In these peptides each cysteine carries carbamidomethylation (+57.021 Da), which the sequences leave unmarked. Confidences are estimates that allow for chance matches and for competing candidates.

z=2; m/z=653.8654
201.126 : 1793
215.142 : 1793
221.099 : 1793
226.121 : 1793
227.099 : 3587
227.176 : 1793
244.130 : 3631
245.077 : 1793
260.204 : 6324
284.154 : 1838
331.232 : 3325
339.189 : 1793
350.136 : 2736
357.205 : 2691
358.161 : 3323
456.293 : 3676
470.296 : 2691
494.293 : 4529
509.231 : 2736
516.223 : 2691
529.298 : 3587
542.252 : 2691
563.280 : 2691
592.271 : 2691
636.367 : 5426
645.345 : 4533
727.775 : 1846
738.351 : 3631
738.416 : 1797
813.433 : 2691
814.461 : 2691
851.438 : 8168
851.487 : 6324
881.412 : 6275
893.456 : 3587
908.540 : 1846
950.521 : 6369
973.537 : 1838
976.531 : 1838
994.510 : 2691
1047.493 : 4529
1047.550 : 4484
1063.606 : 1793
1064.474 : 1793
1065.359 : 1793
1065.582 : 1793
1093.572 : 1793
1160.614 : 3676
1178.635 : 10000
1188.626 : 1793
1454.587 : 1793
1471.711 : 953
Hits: {"KDLVLEDYALK": 0.99}
Modified residues: none | Molecular formula: C60H99N13O19 | Monoisotopic mass: 1305.7180 Da | Precursor error: -1.4 ppm | Backbone bonds with an ion: 8 of 10 | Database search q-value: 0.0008 | Measured neutral mass: 1305.716 Da | Residues whose order the peaks leave open: L5-D7
Annotation: 226.121 [b2-H2O] | 227.099 [b2-NH3] | 244.130 [b2] | 331.232 [y3] | 350.136 [internal-DYA] | 358.161 [internal-LED] | 494.293 [y4] | 645.345 [prec-NH3++] | 813.433 [b7] | 851.438 [y7] | 950.521 [y8] | 1047.550 [b9] | 1063.606 [y9] | 1160.614 [b10] | 1178.635 [y10]

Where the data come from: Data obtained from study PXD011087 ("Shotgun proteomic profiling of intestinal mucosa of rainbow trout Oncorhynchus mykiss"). Sample source (organism): Oncorhynchus mykiss. The sample: material: posterior intestinal mucosa; treatment: Yersinia ruckeri biotype 2 (A7959-11) bath exposure; time: 3 days post exposure; extract: FASP tryptic digest. The peptides result from digestion with trypsin. Data were collected on TripleTOF 5600.